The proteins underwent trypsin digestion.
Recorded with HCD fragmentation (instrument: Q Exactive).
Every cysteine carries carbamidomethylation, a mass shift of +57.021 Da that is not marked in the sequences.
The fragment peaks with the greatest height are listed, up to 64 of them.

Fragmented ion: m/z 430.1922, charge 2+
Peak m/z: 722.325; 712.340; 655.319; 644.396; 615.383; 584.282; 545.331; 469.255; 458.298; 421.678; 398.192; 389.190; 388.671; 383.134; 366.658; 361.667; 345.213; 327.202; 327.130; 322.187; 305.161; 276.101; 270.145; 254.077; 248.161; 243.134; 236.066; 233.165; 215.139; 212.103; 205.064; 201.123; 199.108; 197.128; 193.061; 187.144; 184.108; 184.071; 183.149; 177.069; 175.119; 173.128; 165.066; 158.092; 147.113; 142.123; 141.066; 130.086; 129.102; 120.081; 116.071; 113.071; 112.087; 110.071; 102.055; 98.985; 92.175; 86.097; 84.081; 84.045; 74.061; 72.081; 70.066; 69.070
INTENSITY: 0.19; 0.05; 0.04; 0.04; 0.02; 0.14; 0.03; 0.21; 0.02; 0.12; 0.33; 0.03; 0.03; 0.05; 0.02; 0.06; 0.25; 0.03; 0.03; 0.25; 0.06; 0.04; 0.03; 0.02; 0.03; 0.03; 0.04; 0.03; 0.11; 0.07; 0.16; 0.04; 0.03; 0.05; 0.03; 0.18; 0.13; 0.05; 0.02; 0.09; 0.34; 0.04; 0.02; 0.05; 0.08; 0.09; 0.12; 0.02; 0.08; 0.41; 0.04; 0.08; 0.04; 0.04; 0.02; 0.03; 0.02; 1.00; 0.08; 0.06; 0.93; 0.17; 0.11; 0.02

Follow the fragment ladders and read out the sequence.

Charge 2+ and m/z 430.1922 put the neutral mass of the precursor at 858.370 Da.

y ladder as read from the C-terminus, with water plus a proton (19.018) as the base:
y1 175.119: +156.101 = R
y2 322.187: +147.068 = F
y3 469.255: +147.068 = F
y4 584.282: +115.027 = D
y5 655.319: +71.037 = A
y6 712.340: +57.021 = G
From the last y ion up to MH+: 147.04 = M(+15.99)

b ladder, read from the N-terminal end, beginning with a proton (1.007):
b2 205.064: +204.057 = possibly G + M(+15.99) (order not shown)
b3 276.101: +71.037 = A

The sequence assigned to this spectrum is M(ox)GADFFR, and its computed mass is 858.369 Da.

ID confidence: high
Peak annotations:
mz,ion
175.119,y1
322.187,y2
469.255,y3
584.282,y4
655.319,y5
712.340,y6
205.064,b2
276.101,b3
158.092,y1-NH3
305.161,y2-NH3
141.066,b2-CH4SO
212.103,b3-CH4SO
327.130,b4-CH4SO
177.069,a2
398.192,p-CH4SO++
421.678,p-NH3++
112.087,imm(R-NH3)
120.081,imm(F)